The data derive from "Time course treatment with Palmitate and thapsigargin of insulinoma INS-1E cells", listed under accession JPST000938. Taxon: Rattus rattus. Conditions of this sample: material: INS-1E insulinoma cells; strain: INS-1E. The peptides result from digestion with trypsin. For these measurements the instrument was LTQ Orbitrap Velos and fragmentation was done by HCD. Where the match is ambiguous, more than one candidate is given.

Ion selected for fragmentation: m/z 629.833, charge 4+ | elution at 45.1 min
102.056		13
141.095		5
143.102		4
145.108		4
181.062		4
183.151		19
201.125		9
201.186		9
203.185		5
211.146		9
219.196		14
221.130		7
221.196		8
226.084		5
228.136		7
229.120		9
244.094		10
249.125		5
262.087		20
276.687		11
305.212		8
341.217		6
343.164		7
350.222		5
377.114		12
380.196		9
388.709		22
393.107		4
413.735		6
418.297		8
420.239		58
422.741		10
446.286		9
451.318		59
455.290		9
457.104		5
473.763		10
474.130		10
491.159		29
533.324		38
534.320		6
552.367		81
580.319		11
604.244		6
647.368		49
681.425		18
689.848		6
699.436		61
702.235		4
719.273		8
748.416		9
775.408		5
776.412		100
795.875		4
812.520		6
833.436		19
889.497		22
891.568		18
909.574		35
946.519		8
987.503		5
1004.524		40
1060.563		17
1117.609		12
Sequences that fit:
- [iTRAQ8plex]-DINEIDINM[Oxidation]NDPLFTK[iTRAQ8plex]	confident, 99%
PTMs: an iTRAQ 8-plex tag on the N-terminus, oxidation on M9 and an iTRAQ 8-plex tag on K16; Chemical formula: C96[13C]14H178N26[15N]2O36S; Monoisotopic mass: 2515.3090 Da; Matched intensity: 78%; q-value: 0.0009; Precursor neutral mass: 2515.303 Da
Fragment ions:
immonium E: 102.056
int PL-CO: 183.151
int ID-CO: 201.125
int PL: 211.146
int FT-CO: 221.130
int NE-H2O: 226.084
int IN: 228.136
int ID: 229.120
int NE: 244.094
int FT: 249.125
int NM[Oxidation]: 262.087
y2^2+: 276.687
tag ion: 305.212
y3-H2O^2+: 341.217
int DIN: 343.164
y3^2+: 350.222
int M[Oxidation]ND: 377.114
b1: 420.239
y5-H2O^2+: 446.286
y1: 451.318
y5^2+: 455.290
int NM[Oxidation]ND: 491.159
b2: 533.324
b2 isotope: 534.320
y2: 552.367
b3: 647.368
y3-H2O: 681.425
y3: 699.436
a4: 748.416
b4: 776.412
y4: 812.520
b5: 889.497
y5-H2O: 891.568
y5: 909.574
b6-NH3: 987.503
b6: 1004.524
b7: 1117.609